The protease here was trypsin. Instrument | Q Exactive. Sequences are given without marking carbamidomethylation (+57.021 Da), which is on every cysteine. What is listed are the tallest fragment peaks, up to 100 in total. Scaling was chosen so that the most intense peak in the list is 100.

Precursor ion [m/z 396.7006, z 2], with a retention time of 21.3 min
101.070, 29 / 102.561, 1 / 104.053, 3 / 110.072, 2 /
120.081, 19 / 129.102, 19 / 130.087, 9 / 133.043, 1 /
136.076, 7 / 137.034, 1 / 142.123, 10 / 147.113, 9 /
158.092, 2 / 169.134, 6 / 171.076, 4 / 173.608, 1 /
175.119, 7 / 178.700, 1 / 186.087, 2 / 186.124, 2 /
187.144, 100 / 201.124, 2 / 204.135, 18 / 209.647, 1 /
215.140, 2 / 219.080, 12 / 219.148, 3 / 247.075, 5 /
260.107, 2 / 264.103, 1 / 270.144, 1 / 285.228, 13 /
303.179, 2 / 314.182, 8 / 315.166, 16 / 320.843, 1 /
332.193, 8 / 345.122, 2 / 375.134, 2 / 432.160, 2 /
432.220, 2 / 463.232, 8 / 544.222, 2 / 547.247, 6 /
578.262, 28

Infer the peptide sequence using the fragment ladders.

Converting the precursor at m/z 396.7006 (2+) to neutral mass gives 791.387 Da.

Take water plus a proton (19.018) as the start and read the y series from the C-terminus:
y1 147.113: +128.095 = K
y2 204.135: +57.022 = G
y3 332.193: +128.058 = Q
y4 463.232: +131.039 = M
y5 578.262: +115.030 = D
Mass difference, last y ion to MH+: 214.13 = tentatively L/I + T, order unknown

Combined: [214.13 Da]DMQGK. These steps give only the mass of each gap.

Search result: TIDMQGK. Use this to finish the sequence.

214.13 = TI (calculated 214.132)
Whole peptide: calculated 791.385 Da, measured 791.387.

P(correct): 0.99
Fragment matches:
  101.070 imm Q
  104.053 imm M
  129.102 y1-H2O
  130.087 y1-NH3
  147.113 y1
  158.092 internal QG-CO
  186.087 internal QG
  186.124 y2-H2O
  187.144 a2
  204.135 y2
  215.140 b2
  219.080 internal DM-CO
  247.075 internal DM
  260.107 internal MQ
  314.182 y3-H2O
  315.166 y3-NH3
  332.193 y3
  375.134 internal DMQ
  463.232 y4
  578.262 y5